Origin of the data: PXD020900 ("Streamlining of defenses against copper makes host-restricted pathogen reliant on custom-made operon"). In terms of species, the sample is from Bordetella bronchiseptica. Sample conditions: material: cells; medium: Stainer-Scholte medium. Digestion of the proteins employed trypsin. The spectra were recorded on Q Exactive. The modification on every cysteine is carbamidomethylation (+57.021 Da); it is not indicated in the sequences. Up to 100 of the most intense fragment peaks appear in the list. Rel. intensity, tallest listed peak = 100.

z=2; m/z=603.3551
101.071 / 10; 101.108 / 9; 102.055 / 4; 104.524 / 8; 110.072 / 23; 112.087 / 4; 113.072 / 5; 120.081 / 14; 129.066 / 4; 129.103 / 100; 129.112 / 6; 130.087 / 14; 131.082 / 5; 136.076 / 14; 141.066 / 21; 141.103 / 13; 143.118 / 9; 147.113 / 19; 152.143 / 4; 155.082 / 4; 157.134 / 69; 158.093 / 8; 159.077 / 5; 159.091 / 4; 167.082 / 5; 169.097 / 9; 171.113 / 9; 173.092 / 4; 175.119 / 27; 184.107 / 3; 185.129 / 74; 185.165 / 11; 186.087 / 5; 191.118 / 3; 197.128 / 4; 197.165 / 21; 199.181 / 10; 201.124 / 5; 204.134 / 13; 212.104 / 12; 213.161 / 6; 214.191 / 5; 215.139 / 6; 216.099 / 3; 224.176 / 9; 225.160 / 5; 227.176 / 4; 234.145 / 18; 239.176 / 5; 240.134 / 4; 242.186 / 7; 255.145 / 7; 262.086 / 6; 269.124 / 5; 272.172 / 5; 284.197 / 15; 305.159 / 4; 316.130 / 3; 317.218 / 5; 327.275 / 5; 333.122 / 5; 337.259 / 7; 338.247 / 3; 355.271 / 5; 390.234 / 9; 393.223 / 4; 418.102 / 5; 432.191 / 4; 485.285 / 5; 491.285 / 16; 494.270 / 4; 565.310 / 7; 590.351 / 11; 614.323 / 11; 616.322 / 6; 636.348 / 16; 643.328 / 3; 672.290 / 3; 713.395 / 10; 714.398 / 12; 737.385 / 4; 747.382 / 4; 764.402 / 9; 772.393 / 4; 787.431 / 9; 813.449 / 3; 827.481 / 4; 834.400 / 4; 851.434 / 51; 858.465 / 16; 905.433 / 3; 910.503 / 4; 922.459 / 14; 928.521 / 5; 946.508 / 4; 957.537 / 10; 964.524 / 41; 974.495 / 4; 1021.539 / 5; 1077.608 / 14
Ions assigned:
immonium Q 101.071
a1 101.108
immonium R-NH3 112.087
immonium F 120.081
immonium R 129.112
y1-NH3 158.093
y1 175.119
a2 214.191
b2-H2O 224.176
b2-NH3 225.160
b2 242.186
y2-NH3 305.159
a3 327.275
b3-H2O 337.259
b3-NH3 338.247
b3 355.271
y3 393.223
y4 494.270
y5 565.310
y6 636.348
y7-NH3 747.382
y7 764.402
y8-NH3 834.400
y8 851.434
y9-H2O 946.508
y9 964.524
y10 1077.608
Ranking:
- KLLSQAATAFR (almost certain)
Modifications: none | Chemical formula: C54H92N16O15 | Calculated mass: 1204.6928 Da | Mass error: +2.4 ppm | Bond coverage: 9 of 10 | Protein's organism: Bordetella bronchiseptica
Likely interfering peptide: ALVANM[Oxidation]VTGVSK, 2+, precursor 603.33. Ions: y1 147.113, b2 185.129, y2 234.145, b3 284.197, y4 390.234, y5 491.285, y6 590.351, y7 737.385, y10 1021.539